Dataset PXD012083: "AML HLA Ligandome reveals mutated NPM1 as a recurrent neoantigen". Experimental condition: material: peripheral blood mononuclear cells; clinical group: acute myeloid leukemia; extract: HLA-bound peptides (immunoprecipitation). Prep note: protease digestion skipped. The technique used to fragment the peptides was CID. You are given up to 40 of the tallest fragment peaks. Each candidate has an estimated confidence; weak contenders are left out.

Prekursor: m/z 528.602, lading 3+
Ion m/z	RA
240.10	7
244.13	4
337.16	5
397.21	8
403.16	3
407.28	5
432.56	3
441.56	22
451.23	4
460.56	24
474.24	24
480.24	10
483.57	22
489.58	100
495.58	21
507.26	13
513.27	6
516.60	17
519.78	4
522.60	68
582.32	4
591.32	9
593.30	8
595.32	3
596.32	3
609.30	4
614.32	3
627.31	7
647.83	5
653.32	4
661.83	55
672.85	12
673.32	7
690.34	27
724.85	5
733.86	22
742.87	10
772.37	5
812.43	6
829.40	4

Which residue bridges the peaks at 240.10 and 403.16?
A gap of 163.06 fits tyrosine (Y), residue mass 163.06.

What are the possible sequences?
[-17.0265]-QQYNRVGKVEHGSV [confident]

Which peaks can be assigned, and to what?
627.31 = y6 | 812.43 = y8 | 591.32 = y11(2+) | 672.85 = y12(2+) | 240.10 = b2 | 403.16 = b3 | 337.16 = b5(2+) | 772.37 = b6 | 829.40 = b7 | 593.30 = b10(2+) | 661.83 = b11(2+) | 690.34 = b12(2+) | 733.86 = b13(2+) | 244.13 = y3-18 | 609.30 = y6-18 | 582.32 = y11-18(2+) | 519.78 = b9-18(2+) | 653.32 = b11-17(2+) | 724.85 = b13-18(2+) | 522.60 = precursor-18(3+)